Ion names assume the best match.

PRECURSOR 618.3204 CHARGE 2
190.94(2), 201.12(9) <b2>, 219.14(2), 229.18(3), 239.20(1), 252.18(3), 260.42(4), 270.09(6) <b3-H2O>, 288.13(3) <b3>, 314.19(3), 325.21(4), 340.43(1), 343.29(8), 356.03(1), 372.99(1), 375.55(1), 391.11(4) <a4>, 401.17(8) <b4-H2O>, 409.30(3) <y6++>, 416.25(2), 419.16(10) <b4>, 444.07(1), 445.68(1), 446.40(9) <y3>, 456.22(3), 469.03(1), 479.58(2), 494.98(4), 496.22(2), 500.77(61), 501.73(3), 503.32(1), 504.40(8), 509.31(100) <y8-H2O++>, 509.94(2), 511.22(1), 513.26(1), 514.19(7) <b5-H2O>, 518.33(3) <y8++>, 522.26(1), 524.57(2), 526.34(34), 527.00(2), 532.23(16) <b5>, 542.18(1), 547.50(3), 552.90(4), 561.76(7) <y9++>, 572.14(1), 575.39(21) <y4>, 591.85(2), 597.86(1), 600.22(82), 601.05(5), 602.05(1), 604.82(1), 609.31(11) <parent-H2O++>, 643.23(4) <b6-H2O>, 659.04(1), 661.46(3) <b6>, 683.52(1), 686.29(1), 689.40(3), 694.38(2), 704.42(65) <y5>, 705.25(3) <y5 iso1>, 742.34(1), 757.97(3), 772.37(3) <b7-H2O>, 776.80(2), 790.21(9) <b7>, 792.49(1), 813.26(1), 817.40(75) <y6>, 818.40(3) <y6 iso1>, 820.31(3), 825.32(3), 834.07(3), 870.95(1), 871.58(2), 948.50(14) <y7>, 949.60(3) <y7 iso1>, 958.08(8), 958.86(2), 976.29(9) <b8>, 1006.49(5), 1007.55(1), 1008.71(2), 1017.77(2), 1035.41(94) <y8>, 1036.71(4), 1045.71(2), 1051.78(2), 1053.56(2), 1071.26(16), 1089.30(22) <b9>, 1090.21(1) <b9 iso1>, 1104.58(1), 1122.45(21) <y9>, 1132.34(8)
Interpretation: ISSMIEEWLK
Est. probability: 99%
Formula: C56H90N12O17S
Calculated mass: 1234.6268 Da
Precursor mass error: -0.4 ppm
Matched intensity: 61%
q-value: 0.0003
Order not shown by the fragments: none

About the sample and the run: Material from Oryza sativa was analysed. Recorded for this sample: material: undifferentiated cultured cells; extract: tryptic digest. For digestion, trypsin was used. MS instrument: LTQ Orbitrap. Fragment tolerance: 0.5 m/z.